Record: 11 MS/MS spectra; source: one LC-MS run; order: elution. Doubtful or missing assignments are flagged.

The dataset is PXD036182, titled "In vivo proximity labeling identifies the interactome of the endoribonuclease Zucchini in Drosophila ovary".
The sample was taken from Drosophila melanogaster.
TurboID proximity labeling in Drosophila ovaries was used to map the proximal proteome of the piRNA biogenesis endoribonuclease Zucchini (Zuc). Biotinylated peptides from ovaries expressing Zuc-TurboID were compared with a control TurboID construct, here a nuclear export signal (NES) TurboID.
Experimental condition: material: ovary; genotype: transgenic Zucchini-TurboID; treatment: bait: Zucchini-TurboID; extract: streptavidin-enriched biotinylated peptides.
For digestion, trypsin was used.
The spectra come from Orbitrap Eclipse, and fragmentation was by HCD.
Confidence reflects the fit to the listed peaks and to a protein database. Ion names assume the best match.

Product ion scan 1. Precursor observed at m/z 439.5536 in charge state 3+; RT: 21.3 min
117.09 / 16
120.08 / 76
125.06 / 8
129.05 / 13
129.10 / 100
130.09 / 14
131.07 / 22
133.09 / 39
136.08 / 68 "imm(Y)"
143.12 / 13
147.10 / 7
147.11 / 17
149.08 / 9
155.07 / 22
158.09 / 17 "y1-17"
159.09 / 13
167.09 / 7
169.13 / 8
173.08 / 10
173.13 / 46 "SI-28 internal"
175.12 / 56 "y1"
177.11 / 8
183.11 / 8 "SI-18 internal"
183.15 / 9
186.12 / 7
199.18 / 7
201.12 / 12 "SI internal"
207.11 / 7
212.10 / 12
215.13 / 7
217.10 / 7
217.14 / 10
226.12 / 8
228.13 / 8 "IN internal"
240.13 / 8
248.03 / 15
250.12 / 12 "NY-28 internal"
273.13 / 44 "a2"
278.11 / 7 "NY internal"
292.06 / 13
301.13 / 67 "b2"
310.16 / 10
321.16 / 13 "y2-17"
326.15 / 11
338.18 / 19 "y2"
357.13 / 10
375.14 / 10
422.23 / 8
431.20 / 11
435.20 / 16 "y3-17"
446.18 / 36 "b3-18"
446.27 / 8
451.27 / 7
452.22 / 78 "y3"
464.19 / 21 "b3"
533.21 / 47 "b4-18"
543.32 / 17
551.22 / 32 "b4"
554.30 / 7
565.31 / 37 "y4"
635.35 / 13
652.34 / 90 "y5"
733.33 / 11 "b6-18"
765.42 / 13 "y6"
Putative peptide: HYYSISINYR picked at isotope +1 [high, 99%]
Backbone bonds with an ion: 8 of 9; Order not shown by the fragments: H1-Y2

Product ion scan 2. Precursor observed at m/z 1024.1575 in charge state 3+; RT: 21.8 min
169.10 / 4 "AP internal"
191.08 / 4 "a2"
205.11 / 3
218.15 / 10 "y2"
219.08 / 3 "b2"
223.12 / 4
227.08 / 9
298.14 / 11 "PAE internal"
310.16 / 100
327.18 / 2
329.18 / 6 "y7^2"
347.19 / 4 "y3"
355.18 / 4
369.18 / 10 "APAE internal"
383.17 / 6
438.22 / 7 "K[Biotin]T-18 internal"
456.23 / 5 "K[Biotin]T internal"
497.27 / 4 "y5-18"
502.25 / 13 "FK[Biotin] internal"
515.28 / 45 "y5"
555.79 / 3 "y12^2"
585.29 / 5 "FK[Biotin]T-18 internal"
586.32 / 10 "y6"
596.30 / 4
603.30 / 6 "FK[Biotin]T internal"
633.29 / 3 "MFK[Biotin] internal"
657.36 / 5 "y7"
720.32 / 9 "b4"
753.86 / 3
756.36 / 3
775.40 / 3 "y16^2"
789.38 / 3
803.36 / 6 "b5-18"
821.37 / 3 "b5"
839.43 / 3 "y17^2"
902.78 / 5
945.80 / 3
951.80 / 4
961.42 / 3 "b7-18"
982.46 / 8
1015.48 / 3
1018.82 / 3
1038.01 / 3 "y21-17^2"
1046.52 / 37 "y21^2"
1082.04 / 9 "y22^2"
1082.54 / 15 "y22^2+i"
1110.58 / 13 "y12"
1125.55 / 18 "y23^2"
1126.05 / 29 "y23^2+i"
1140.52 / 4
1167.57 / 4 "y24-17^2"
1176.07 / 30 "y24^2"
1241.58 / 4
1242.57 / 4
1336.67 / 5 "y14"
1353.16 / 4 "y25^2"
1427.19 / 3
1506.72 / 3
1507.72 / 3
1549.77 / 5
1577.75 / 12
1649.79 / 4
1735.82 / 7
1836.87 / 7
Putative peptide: SMFK[Biotin]TSAPSTEQGRPEPPTSAAAPAEAK [fairly high, 90%]
Error: -0.9 ppm; Backbone bonds with an ion: 15 of 27; Order not shown by the fragments: S1-M2, P8-E11, G13-R14, P15-E16, P17-A21, P24-A25, A27-K28

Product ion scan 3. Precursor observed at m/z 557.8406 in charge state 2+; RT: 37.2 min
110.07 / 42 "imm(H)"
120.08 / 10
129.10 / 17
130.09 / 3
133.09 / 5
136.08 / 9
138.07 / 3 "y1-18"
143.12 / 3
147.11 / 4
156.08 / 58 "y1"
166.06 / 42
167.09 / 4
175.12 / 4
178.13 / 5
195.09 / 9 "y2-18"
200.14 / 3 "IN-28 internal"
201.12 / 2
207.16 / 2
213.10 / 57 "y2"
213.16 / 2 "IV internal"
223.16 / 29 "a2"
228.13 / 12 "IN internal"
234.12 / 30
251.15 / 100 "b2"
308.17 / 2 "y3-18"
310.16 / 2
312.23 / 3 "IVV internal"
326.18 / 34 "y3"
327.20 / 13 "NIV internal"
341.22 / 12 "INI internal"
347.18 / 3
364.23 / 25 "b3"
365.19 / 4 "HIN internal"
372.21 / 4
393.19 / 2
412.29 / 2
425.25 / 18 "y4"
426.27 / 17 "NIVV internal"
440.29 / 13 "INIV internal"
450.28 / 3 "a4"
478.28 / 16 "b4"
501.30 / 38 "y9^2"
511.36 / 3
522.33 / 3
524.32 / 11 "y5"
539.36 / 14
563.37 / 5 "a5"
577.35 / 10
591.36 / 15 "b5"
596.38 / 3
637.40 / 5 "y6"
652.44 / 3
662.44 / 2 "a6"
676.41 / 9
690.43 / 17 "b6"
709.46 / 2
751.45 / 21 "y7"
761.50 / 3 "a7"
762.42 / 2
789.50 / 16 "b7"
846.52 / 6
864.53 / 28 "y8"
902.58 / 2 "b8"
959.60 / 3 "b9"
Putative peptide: IHINIVVIGH [high, 99%]
Error: +0.7 ppm; Backbone bonds with an ion: 9 of 9; Peptide ends: one end was not made by the enzyme; Order not shown by the fragments: none

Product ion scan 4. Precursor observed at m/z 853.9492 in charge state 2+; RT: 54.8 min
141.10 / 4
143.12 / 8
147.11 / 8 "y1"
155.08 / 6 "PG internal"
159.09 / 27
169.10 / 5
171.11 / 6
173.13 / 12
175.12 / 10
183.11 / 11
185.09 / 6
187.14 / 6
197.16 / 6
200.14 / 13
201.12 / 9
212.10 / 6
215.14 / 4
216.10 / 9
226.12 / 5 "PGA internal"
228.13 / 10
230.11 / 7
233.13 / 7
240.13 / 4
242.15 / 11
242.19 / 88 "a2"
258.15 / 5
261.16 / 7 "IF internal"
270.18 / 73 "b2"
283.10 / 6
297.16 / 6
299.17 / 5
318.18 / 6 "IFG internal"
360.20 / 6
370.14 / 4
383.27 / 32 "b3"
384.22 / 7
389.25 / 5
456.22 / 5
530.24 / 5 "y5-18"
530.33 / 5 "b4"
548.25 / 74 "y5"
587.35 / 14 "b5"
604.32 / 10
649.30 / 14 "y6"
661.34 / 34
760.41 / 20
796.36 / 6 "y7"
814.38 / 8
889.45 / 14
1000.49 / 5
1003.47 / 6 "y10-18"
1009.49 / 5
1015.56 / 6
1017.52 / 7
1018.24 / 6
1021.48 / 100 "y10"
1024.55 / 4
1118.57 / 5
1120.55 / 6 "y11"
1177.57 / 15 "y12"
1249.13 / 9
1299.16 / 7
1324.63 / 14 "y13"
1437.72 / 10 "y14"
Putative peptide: [Carbamidomethyl]-VIIFGVPGAFTPGC[Carbamidomethyl]SK [medium, 70%]

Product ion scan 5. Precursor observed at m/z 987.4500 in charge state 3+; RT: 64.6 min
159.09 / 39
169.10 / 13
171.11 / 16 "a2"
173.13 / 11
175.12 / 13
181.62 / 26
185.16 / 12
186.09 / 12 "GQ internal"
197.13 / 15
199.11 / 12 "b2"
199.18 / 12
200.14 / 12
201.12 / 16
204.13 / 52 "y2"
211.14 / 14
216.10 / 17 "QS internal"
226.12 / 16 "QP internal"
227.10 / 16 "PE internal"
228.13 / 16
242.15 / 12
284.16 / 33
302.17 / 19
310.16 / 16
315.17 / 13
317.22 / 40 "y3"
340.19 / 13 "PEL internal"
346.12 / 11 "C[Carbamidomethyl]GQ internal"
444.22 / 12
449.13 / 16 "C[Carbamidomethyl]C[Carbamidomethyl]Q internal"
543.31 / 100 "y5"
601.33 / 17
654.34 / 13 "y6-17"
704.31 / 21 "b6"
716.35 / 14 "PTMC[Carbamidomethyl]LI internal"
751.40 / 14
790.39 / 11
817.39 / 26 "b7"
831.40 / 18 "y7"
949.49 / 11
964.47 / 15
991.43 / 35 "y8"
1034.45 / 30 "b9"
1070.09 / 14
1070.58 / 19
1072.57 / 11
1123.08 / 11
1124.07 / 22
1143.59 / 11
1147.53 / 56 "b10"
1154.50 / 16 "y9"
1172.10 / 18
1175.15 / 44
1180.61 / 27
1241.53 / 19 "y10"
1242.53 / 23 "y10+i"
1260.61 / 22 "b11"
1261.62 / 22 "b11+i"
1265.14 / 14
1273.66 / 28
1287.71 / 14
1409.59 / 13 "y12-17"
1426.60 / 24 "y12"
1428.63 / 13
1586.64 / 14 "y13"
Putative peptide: TPTMC[Carbamidomethyl]LIC[Carbamidomethyl]GLILC[Carbamidomethyl]GQSYC[Carbamidomethyl]C[Carbamidomethyl]QPELGK picked at isotope +1 [high, 99%]
Backbone bonds with an ion: 15 of 24; Order not shown by the fragments: T1-P2, T3-L6, C8-G9, G14-Q15, C19-Q20, P21-E22, G24-K25

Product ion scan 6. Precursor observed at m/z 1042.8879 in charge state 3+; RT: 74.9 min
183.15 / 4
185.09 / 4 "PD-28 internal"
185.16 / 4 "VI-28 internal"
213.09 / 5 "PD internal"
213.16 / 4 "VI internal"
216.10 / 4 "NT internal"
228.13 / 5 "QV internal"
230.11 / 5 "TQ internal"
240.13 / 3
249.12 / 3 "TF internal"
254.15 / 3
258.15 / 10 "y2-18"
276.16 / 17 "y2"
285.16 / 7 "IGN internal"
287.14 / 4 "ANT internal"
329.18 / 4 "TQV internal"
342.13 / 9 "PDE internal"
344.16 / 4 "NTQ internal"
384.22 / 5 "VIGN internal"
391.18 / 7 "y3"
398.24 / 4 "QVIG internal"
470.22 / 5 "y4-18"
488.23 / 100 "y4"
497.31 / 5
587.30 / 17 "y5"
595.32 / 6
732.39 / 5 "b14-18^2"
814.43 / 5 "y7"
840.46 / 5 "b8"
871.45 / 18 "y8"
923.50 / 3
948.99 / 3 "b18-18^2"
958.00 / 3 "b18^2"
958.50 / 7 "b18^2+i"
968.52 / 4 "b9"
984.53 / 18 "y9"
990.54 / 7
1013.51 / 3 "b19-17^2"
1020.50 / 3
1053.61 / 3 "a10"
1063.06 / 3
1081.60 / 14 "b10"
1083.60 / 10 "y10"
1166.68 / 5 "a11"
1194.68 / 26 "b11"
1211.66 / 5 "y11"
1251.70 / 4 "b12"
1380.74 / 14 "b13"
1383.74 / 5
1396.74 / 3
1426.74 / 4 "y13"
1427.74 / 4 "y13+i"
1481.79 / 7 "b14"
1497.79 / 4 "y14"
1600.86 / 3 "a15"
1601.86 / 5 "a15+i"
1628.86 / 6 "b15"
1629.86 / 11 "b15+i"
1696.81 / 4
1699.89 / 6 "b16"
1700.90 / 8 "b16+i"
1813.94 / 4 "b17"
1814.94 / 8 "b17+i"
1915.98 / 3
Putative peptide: DTSGPILRQLIGETFANTQVIGNIVPDEK picked at isotope +1 [high, 99%]
Backbone bonds with an ion: 19 of 28; Order not shown by the fragments: D1-R8, N23-I24, E28-K29

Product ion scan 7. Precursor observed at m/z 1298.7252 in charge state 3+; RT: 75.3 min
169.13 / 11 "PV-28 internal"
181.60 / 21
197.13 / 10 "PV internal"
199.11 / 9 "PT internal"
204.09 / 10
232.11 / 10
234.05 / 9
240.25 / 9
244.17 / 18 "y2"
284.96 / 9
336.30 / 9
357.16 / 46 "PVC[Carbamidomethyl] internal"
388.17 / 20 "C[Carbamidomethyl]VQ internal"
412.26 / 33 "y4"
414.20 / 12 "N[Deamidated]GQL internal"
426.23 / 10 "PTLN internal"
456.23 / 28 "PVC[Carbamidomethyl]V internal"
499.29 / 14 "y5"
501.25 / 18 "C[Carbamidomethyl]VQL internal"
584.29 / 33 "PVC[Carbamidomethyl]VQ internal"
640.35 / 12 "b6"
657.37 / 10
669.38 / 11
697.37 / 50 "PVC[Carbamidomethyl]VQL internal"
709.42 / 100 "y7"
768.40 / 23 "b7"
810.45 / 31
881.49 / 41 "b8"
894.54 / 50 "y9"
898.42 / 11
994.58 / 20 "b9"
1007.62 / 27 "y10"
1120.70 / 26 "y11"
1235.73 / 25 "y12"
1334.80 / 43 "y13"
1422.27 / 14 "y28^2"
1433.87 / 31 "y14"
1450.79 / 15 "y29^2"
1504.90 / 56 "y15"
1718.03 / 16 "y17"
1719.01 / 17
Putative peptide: IAPVC[Carbamidomethyl]VQLIGN[Deamidated]GQLDAQSPTLNVAVVDLLGKPLSPAPK [low, 50%]; else IAPVC[Carbamidomethyl]VQLIGNGQLDAQSPTLNVAVVDLLGKPLSPAPK picked at isotope +1 [very low, 25%]; else IAPVC[Carbamidomethyl]VQLIGNGQLDAQSPTLN[Deamidated]VAVVDLLGKPLSPAPK [very low, 5%]
A deamidated peptide is hard to tell from a heavier isotope of the unmodified one.

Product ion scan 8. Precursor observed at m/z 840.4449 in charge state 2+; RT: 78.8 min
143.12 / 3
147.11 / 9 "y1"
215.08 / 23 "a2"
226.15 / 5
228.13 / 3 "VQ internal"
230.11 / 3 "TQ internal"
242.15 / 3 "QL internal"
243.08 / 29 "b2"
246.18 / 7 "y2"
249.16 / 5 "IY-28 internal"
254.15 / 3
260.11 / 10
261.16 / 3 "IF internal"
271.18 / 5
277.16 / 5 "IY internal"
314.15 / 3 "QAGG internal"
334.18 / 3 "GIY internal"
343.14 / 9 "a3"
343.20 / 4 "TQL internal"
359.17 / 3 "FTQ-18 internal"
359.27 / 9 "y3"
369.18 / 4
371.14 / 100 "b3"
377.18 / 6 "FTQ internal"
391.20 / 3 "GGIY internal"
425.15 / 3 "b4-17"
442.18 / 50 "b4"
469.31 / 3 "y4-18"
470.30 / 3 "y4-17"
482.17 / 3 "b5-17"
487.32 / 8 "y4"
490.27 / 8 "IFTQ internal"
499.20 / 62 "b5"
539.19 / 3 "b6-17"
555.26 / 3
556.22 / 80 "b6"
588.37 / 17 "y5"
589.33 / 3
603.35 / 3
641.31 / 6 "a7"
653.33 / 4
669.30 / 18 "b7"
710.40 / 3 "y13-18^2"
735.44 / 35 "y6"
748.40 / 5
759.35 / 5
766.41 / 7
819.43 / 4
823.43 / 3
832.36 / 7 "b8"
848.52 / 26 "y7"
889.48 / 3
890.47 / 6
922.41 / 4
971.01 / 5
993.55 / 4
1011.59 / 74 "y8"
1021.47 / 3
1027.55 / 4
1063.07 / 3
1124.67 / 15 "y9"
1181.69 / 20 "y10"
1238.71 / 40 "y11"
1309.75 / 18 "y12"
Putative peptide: C[Pyro-carbamidomethyl]VQAGGIYIFTQLVK [medium, 75%]

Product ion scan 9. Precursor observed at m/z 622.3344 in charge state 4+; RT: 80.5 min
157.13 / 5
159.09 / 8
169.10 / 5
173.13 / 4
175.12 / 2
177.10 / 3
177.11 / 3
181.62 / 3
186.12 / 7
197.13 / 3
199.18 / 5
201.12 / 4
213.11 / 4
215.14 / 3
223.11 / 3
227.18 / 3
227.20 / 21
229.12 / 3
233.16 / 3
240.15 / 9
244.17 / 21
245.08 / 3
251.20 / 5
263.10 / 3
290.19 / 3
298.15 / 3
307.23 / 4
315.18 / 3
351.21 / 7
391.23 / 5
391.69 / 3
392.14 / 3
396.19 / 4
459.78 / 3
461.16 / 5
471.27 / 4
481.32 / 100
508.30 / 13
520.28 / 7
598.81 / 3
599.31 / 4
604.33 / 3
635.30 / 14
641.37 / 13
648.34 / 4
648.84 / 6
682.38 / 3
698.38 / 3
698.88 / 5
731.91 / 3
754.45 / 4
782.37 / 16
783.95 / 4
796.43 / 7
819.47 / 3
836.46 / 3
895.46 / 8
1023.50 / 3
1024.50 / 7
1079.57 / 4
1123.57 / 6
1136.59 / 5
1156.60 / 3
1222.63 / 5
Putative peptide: no peptide assigned

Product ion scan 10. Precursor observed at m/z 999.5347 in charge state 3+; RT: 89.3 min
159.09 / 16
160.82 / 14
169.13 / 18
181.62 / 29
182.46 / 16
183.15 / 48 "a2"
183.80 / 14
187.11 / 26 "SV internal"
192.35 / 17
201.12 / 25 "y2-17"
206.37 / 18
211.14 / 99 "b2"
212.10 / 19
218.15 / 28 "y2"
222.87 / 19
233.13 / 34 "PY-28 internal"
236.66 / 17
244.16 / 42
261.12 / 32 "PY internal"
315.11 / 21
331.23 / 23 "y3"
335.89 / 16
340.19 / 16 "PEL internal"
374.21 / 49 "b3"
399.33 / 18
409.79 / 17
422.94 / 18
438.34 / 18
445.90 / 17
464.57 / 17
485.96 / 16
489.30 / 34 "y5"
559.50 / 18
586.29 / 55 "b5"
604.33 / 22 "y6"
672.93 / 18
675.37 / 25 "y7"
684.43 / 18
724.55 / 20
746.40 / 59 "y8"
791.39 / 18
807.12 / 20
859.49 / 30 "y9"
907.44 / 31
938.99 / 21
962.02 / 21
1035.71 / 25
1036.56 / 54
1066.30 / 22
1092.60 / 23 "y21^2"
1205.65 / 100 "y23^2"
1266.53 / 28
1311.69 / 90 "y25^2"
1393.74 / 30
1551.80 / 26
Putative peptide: LPYPDPELPMRVTQSVEAILAADSAIAK picked at isotope +1 [fairly high, 90%]
Backbone bonds with an ion: 11 of 27; Order not shown by the fragments: L1-P2, P4-D5, P6-E7, L8-I19, S24-A25, A27-K28

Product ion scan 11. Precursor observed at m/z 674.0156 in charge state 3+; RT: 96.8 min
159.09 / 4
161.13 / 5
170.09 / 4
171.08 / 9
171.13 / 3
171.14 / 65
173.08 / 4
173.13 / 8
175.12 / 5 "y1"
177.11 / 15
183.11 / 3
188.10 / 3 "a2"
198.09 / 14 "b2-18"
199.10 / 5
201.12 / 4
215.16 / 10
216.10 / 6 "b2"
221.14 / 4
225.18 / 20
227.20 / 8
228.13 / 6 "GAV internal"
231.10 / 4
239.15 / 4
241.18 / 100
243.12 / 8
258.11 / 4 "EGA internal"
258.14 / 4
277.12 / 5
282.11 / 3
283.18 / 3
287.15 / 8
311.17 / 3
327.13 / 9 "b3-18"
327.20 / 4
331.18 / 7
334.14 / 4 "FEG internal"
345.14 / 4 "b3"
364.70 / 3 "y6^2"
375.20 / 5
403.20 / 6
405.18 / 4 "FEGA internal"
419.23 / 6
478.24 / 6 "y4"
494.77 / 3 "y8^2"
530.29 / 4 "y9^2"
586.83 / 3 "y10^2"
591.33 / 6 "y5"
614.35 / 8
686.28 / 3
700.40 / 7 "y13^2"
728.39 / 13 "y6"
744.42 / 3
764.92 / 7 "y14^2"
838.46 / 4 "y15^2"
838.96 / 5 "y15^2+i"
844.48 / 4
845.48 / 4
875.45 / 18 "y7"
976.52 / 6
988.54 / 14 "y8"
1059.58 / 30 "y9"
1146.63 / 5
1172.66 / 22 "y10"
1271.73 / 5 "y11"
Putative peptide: [Carbamidomethyl]-GTEFEGAVIALFHLMATR [medium, 70%]